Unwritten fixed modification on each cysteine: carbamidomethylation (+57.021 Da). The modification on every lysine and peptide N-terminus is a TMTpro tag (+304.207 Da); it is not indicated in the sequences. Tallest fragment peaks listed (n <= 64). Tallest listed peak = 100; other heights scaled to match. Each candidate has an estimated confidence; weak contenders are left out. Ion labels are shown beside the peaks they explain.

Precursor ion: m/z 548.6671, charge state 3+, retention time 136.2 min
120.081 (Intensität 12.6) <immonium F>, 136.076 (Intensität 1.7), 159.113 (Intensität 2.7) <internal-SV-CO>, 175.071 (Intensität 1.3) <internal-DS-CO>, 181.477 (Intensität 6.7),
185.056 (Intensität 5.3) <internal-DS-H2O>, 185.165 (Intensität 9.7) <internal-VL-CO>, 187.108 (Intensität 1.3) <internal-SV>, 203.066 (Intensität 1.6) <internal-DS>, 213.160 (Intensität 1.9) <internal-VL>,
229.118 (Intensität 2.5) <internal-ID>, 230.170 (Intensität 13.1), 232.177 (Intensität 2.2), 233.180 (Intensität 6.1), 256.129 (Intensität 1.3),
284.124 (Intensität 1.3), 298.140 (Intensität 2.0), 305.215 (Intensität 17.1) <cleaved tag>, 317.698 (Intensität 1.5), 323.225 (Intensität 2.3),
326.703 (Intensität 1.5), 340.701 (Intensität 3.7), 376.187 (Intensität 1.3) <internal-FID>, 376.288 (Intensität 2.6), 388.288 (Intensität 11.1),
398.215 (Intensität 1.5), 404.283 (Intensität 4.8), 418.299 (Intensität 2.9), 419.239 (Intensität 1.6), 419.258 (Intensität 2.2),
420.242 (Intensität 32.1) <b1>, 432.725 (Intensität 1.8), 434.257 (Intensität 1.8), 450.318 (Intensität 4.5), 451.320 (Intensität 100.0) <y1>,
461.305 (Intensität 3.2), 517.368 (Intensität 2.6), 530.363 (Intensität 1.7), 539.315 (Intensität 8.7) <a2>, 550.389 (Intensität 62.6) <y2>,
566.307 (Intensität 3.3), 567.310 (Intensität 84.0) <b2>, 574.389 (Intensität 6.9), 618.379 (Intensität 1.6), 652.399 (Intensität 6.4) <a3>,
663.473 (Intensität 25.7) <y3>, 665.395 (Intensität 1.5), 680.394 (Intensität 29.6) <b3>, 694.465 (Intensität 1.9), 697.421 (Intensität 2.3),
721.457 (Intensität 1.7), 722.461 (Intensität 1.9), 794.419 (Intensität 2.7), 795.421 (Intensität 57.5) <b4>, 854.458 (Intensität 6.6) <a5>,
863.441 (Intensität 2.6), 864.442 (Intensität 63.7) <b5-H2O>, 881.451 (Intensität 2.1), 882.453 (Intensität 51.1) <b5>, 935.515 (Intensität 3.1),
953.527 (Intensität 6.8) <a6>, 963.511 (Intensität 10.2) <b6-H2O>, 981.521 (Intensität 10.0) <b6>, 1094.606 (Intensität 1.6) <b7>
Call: DFIDSVLVK (0.99)
Modifications: only the fixed ones | Molecular formula: C64[13C]14H128N12[15N]4O21 | Theoretical neutral mass: 1642.9791 Da | Mass error: +0.2 ppm | Intensity explained: 84% | Cleavages seen: 8 of 8 | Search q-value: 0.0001 | Measured neutral mass: 1642.979 Da | Order taken from the database: none

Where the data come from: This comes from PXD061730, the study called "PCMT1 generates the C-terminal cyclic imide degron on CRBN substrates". Species listed for the study: Homo sapiens and Mus musculus. Recorded for this sample: run type: fraction series; material: hippocampus; tmt channels: wild type and Crbn knockout mice (4 each); fraction: 14. The proteins had been digested by trypsin. Instrument: Orbitrap Eclipse (fragmentation by HCD).